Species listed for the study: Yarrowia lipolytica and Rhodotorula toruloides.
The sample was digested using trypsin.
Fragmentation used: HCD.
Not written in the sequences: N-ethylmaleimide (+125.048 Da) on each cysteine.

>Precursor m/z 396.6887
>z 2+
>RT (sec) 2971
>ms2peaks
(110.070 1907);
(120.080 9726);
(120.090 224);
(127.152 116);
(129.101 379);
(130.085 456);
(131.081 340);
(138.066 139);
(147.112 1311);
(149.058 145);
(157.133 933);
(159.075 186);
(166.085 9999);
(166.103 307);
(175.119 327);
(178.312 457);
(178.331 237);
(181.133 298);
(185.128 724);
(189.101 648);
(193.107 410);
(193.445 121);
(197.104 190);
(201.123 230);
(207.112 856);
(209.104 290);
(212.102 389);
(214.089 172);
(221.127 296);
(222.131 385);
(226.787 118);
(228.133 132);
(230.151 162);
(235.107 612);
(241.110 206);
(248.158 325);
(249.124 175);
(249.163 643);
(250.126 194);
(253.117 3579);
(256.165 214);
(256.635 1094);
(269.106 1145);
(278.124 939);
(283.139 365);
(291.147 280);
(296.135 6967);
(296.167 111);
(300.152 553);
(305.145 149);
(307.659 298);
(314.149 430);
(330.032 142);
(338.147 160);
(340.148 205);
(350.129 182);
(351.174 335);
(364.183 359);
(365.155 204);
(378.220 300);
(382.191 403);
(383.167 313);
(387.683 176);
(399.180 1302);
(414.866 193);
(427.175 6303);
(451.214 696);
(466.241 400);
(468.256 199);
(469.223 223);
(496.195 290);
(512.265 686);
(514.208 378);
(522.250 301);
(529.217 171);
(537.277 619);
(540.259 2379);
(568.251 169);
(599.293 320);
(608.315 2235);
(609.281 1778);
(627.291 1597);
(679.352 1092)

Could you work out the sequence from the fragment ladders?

For the precursor at m/z 396.6887 in charge state 2+, the neutral mass is 791.363 Da.

b series, N-terminal end first, starting from the mass of a proton (1.007):
b2 159.075: +158.068 = a gap consistent with A + S, or G + T
b3 296.135: +137.060 = H
b4 427.175: +131.040 = M
b5 540.259: +113.084 = L/I
b6 627.291: +87.032 = S
The gap from the last b ion to the whole peptide (MH+, less water) is 147.07, which corresponds to F

Together the steps give [158.068]HMLSF, with each open stretch written as its mass. I and L are not distinguished.

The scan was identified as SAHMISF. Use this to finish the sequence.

158.068 Da is SA, whose residues add up to 158.069.
Total: 791.364 Da calculated, 791.363 Da from the precursor.

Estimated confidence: fairly confident
Fragment matches: 110.070 is imm. H | 120.080 is imm. F | 131.081 is a2 | 159.075 is b2 | 166.085 is y1 | 201.123 is internal IS | 209.104 is internal AH | 214.089 is b4++ | 235.107 is y2-H2O | 241.110 is internal HM-CO | 253.117 is y2 | 269.106 is internal HM | 278.124 is b3-H2O | 296.135 is b3 | 305.145 is b6-H2O++ | 314.149 is b6++ | 382.191 is internal HMI | 387.683 is p-H2O++ | 399.180 is a4 | 427.175 is b4 | 469.223 is internal HMIS | 512.265 is a5 | 522.250 is b5-H2O | 540.259 is b5 | 599.293 is a6 | 609.281 is b6-H2O | 627.291 is b6